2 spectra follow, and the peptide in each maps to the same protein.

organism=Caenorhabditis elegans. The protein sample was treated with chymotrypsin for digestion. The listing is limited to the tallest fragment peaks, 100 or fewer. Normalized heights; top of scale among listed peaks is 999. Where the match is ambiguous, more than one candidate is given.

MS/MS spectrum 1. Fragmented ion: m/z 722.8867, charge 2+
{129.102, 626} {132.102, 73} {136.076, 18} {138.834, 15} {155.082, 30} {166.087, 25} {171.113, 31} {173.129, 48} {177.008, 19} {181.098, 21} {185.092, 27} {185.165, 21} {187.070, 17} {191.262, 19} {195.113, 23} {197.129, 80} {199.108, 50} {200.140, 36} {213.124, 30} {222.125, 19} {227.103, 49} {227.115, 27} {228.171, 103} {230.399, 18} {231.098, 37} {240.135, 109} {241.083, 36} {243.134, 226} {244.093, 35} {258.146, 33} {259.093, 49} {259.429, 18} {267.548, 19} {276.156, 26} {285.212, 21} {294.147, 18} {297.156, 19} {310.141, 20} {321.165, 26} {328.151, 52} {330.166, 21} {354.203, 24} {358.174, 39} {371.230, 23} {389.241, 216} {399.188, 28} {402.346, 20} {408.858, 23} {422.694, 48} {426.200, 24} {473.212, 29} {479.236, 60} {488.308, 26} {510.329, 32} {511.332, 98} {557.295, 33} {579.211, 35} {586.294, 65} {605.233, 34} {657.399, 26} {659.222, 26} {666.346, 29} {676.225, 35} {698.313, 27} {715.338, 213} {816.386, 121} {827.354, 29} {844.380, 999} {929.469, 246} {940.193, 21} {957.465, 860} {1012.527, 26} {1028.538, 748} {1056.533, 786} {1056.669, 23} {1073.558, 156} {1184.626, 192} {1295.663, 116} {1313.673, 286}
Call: SRDNLEELVKEL 99%
What each peak is:
  132.102 y1
  227.115 b2-NH3
  228.171 internal VK
  231.098 internal EE-CO
  240.135 internal KE-H2O
  241.083 internal EE-H2O
  243.134 y2-H2O
  258.146 internal KE
  259.093 internal EE
  358.174 b6^2+
  371.230 y3-H2O
  389.241 y3
  422.694 b7^2+
  473.212 b4
  479.236 b8^2+
  488.308 y4
  586.294 b5
  698.313 b6-NH3
  715.338 b6
  816.386 a7
  827.354 b7-NH3
  844.380 b7
  929.469 a8
  957.465 b8
  1028.538 a9
  1056.533 b9
  1184.626 b10
  1295.663 b11-H2O
  1313.673 b11

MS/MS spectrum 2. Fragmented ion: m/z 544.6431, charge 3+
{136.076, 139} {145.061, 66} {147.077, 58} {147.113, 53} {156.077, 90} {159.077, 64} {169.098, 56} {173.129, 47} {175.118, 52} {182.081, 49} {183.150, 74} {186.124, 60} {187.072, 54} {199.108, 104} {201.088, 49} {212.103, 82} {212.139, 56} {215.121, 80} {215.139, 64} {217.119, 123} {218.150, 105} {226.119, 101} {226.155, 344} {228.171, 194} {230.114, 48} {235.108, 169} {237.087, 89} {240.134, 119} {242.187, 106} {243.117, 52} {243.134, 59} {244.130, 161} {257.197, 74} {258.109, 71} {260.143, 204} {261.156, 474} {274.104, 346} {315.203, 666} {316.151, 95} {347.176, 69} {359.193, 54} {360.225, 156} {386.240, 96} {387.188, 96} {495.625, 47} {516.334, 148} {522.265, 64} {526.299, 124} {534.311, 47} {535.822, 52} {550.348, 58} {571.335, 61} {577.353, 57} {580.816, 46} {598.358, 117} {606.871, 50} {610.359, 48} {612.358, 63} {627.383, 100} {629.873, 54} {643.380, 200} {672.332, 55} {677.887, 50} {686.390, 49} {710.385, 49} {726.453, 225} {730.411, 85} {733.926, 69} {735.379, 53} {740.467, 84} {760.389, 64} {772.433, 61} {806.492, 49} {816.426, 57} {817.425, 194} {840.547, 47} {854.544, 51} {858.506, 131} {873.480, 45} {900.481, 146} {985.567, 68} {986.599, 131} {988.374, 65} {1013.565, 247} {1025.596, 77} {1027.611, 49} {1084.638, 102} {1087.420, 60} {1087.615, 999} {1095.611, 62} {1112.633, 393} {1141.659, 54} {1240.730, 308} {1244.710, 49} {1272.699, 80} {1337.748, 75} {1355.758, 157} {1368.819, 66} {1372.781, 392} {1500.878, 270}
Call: MKSGEIKKQEIVKN 99%
What each peak is:
  243.117 b2-NH3
  244.130 y2-NH3
  260.143 b2
  261.156 y2
  274.104 internal SGE
  347.176 b3
  360.225 y3
  387.188 internal SGEI
  550.348 y9^2+
  643.380 y11^2+
  686.390 b12^2+
  730.411 y6
  858.506 y7
  986.599 y8
  1244.710 a11
  1272.699 b11
  1355.758 y12-NH3
  1372.781 y12
  1500.878 y13

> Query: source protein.
Enoyl-[acyl-carrier-protein] reductase, mitochondrial (W09H1.5, O45903).

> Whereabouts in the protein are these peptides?
SRDNLEELVKEL (192-203), MKSGEIKKQEIVKN (306-319).

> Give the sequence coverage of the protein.
The coverage comes to 26 of 344 residues, or 8%.